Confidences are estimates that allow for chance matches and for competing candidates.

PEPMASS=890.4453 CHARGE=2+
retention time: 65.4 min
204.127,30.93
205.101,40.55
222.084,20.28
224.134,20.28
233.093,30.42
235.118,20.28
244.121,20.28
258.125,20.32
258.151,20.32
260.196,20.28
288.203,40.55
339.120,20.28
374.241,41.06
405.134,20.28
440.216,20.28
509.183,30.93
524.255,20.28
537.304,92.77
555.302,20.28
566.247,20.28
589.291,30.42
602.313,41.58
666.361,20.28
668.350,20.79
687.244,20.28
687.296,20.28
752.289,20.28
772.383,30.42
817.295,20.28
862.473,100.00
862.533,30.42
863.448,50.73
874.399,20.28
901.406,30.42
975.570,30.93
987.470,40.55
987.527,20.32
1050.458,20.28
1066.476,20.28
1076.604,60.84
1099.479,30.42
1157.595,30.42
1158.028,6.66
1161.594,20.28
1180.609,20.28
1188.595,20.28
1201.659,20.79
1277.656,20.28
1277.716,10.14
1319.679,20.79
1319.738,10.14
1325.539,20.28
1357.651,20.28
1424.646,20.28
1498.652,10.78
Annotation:
- a2+, 205.101
- b2+, 233.093
- y4+, 374.241
- y5+, 537.304
- y8+, 862.473
- b8-NH3+, 901.406
- y9+, 975.570
- y10+, 1076.604
- y12+, 1319.679
Interpretation: TMIDNETLPVEYLGGK (high)
Modifications: none | Theoretical neutral mass: 1778.8761 Da | Share of listed intensity explained: 30% | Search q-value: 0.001 | Order not shown by the fragments: T1-M2, I3-D4, N5-E6, P9-E11, L13-K16

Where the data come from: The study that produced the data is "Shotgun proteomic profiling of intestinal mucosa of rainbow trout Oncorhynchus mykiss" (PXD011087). Taxonomy: Oncorhynchus mykiss. Sample conditions: material: posterior intestinal mucosa; treatment: Yersinia ruckeri biotype 2 (A7959-11) bath exposure; time: 3 days post exposure; extract: FASP tryptic digest. Digestion was done with trypsin. Data acquired on TripleTOF 5600.